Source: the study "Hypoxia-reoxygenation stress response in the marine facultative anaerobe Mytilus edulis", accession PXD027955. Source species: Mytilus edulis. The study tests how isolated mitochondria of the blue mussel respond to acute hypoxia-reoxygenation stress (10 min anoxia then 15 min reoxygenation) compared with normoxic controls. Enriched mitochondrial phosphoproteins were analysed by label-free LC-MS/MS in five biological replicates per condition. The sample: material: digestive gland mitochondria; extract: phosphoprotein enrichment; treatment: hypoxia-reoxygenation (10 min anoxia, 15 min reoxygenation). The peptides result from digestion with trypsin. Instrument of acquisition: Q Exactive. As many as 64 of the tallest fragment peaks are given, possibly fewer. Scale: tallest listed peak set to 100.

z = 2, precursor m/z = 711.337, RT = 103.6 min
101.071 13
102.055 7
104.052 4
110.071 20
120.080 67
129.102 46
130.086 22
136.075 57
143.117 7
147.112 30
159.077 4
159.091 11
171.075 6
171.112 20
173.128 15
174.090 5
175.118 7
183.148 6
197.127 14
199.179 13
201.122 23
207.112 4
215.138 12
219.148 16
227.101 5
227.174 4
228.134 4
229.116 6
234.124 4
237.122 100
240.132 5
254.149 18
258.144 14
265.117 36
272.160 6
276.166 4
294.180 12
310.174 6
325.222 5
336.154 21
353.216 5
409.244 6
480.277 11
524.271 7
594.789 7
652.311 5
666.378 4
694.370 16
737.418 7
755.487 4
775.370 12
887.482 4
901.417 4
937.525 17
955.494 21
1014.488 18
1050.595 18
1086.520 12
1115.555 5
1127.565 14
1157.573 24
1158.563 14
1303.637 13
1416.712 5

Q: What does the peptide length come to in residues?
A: Peptide length = 12 residues.

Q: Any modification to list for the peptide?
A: Nope.

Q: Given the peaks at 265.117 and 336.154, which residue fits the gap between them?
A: They sit 71.037 apart, and that matches alanine (A) (residue mass 71.037).

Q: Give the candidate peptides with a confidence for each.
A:
#1 TYAMNFGLDYVK, 0.90

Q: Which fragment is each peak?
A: 104.05 is immonium M; 120.08 is immonium F; 129.10 is y1-H2O; 130.09 is y1-NH3; 136.08 is immonium Y; 143.12 is internal GL-CO; 147.11 is y1; 171.11 is internal GL; 201.12 is internal LD-CO; 229.12 is internal LD; 237.12 is a2; 265.12 is b2; 336.15 is b3; 409.24 is y3; 524.27 is y4; 652.31 is y11-NH3²⁺; 694.37 is y6; 955.49 is y8; 1086.52 is y9; 1157.57 is y10